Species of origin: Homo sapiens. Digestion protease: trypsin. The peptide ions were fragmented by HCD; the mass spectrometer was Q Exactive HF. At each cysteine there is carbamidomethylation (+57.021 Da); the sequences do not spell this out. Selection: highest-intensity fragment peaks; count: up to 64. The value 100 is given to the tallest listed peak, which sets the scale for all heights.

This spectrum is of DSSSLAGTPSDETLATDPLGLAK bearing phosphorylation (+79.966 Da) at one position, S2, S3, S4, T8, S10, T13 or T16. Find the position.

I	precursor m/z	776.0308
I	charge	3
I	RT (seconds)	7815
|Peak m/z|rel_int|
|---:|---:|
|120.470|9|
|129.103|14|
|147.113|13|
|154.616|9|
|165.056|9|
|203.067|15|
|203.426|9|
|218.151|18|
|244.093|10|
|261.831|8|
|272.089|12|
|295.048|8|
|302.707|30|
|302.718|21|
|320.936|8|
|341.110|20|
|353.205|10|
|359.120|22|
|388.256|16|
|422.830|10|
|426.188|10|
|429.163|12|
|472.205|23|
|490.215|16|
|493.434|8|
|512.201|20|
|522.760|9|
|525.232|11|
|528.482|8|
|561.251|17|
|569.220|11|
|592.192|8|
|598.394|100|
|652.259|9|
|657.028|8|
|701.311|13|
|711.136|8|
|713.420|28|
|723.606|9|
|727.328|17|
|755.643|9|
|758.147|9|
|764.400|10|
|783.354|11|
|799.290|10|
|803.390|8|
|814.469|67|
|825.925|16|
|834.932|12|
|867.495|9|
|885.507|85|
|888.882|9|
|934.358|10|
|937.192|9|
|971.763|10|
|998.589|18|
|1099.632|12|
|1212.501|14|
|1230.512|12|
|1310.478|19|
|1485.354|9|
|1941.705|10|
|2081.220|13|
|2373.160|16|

Modification at T8 explains y15++ at 764.400 and b8 at 799.290; modification at S10 does not. Supporting ion data: b5 at 490.215 and b6 at 561.251. Fit: T8, not S4. Ion(s) b5 at 490.215 and b6 at 561.251: match for T8, no match for S3. The modification is located at T8, i.e. DSSSLAGT[Phospho]PSDETLATDPLGLAK.

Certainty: near certain, 98%
Marked peaks: y1-H2O (129.103) | y1 (147.113) | b2 (203.067) | y2 (218.151) | b3-H2O (272.089) | b4-H2O (359.120) | y4 (388.256) | PSDE internal (429.163) | b5-H2O (472.205) | b5 (490.215) | b6 (561.251) | y6 (598.394) | b8-H3PO4 (701.311) | y7 (713.420) | y15++ (764.400) | b8 (799.290) | y8 (814.469) | y9-H2O (867.495) | y9 (885.507) | y10 (998.589) | y11 (1099.632) | b13-H3PO4 (1230.512) | b13-H2O (1310.478)